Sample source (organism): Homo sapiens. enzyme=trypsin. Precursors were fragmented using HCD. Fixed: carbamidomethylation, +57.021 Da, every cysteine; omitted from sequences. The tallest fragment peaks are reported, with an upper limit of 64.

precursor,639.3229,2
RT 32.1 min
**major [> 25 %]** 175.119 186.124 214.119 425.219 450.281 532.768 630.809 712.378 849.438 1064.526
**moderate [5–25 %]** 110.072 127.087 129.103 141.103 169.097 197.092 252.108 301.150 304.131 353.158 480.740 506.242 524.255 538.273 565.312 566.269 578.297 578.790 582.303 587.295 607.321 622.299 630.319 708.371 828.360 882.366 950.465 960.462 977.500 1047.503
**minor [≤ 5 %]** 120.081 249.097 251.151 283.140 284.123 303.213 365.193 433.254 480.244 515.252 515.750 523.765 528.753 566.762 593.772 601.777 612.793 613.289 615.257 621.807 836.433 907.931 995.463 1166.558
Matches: {"NVSQHFDFKR": 0.99}
Molecular formula: C57H84N18O16
Precursor error: -0.0 ppm
Cleavages seen: 9 of 9
From protein: Zinc finger protein 621 (ZNF621, Q6ZSS3)
Location: 120-129
Order not fixed by the main ion series: none
What each peak is:
- y1, 175.119
- y2, 303.213
- y3, 450.281
- y4, 565.312
- y5, 712.378
- y6, 849.438
- y6^2+, 425.219
- y7, 977.500
- y8, 1064.526
- y8^2+, 532.768
- y9^2+, 582.303
- b2, 214.119
- b3, 301.150
- b5, 566.269
- b7, 828.360
- y3-17, 433.254
- y7-17, 960.462
- y7-18^2+, 480.244
- y7-17^2+, 480.740
- y8-17, 1047.503
- y8-18^2+, 523.765
- y8-17^2+, 524.255
- b2-17, 197.092
- b3-18, 283.140
- b3-17, 284.123
- a2, 186.124
- a5, 538.273
- parent-18^2+, 630.319
- parent-17^2+, 630.809
- internal SQH, 353.158
- imm(H), 110.072
- imm(F), 120.081